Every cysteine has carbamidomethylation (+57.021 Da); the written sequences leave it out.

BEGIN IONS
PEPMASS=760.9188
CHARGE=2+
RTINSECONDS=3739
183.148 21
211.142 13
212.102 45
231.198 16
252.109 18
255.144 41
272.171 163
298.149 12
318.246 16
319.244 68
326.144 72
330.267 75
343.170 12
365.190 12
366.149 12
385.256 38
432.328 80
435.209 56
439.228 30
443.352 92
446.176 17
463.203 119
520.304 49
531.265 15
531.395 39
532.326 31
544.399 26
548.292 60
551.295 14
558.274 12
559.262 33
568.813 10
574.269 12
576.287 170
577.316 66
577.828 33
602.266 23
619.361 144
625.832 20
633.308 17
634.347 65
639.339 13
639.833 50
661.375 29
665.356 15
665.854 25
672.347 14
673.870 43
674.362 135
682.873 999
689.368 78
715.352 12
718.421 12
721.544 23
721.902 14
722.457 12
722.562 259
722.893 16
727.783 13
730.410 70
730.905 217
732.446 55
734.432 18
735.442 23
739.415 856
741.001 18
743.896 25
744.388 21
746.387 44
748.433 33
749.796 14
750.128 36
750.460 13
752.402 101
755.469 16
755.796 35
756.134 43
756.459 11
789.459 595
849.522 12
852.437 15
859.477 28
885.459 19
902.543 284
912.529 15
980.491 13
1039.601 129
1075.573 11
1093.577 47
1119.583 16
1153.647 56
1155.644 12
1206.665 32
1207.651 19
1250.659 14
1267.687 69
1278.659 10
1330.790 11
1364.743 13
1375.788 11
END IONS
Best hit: [+43.0058]-LPNNHIGISFIPR
Match confidence: 0.99
Chemical formula: C69H109N21O18; Precursor error: -1.9 ppm; Bonds covered: 12 of 12; Protein: Filamin-B (FLNB, O75369); Residues: 1957-1969; Observed mass: 1519.823 Da; Order not fixed by the main ion series: none
Assigned peaks:
internal-IP-CO	183.148
internal-IP	211.142
internal-PN	212.102
internal-NH	252.109
y2-NH3	255.144
y2	272.171
internal-PNN	326.144
internal-NHI	365.190
internal-NNH	366.149
y3	385.256
internal-PNNH	463.203
y9++	520.304
y4	532.326
y10-NH3++	568.813
internal-PNNHI	576.287
b5-NH3	602.266
y5	619.361
y11-NH3++	625.832
internal-PNNHIG	633.308
y11++	634.347
b12-NH3++	665.356
b12++	673.870
y12-NH3++	674.362
y12++	682.873
b6-NH3	715.352
y6	732.446
precursor-NH3++	752.402
y7	789.459
b8-NH3	885.459
y8	902.543
y9	1039.601
y10	1153.647
y11-NH3	1250.659
y11	1267.687
y12	1364.743

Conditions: The specimen is from Homo sapiens. Sample conditions: strain: BT-474; material: cultured breast cancer cells; extract: full proteome, hydrophilic strong anion exchange fractionation; fraction: 1. The protease used was trypsin. For these spectra the fragmentation method was HCD.